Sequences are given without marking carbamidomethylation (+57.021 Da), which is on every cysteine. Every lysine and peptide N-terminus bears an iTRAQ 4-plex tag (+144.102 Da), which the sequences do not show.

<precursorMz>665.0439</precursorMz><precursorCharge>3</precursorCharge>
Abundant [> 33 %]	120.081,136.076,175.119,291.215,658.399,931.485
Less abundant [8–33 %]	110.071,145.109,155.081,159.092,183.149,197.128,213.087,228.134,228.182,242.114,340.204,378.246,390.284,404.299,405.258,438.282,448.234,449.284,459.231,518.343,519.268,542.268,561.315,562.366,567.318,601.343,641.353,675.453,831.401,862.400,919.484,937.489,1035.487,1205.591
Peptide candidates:
- SNVGVDDFGLGILLASK | very high
PTMs: only the fixed ones; Explained intensity: 39%; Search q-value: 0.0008; Stretches of unproven order: S1-V5, F8-G9, L10-G11
Peak assignments:
m/z 291.215: y1
m/z 378.246: y2
m/z 449.284: y3
m/z 562.366: y4
m/z 675.453: y5
m/z 601.343: b5
m/z 831.401: b7
m/z 1035.487: b9
m/z 1205.591: b11
m/z 228.134: int GLG
m/z 120.081: F immonium
m/z 145.109: cleaved tag

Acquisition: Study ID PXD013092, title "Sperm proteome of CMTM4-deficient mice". This one is from Mus musculus. Proteins were subjected to digestion with trypsin. The instrument used was Q Exactive.